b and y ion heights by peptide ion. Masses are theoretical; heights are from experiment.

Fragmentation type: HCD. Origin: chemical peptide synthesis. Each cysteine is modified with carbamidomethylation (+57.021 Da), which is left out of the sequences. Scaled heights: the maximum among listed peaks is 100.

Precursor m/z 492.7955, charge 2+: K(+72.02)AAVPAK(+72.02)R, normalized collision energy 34
[175.119,19%] "y1"
[272.160,26%] "b2"
[272.166,26%] "y4++"
[343.198,67%] "b3"
[375.235,2%] "y2"
[442.266,3%] "b4"
[446.272,3%] "y3"
[539.319,1%] "b5"
[543.325,100%] "y4"
[642.393,22%] "y5"
[713.430,81%] "y6"
[784.468,38%] "y7"

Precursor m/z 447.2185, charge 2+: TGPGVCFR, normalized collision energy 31
[159.076,24%] "b2"
[175.119,35%] "y1"
[256.129,5%] "b3"
[322.187,5%] "y2"
[368.184,100%] "y6++"
[396.695,9%] "y7++"
[482.218,23%] "y3"
[581.286,13%] "y4"
[638.308,51%] "y5"
[719.318,3%] "b7"
[735.361,23%] "y6"
[792.382,6%] "y7"

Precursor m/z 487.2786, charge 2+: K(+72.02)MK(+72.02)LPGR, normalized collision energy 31
[175.119,44%] "y1"
[232.140,7%] "y2"
[321.700,3%] "y5++"
[329.193,78%] "y3"
[332.164,17%] "b2"
[387.221,21%] "y6++"
[400.223,2%] "b6++"
[442.277,57%] "y4"
[532.280,39%] "b3"
[642.393,100%] "y5"
[645.364,5%] "b4"
[742.417,2%] "b5"
[773.434,57%] "y6"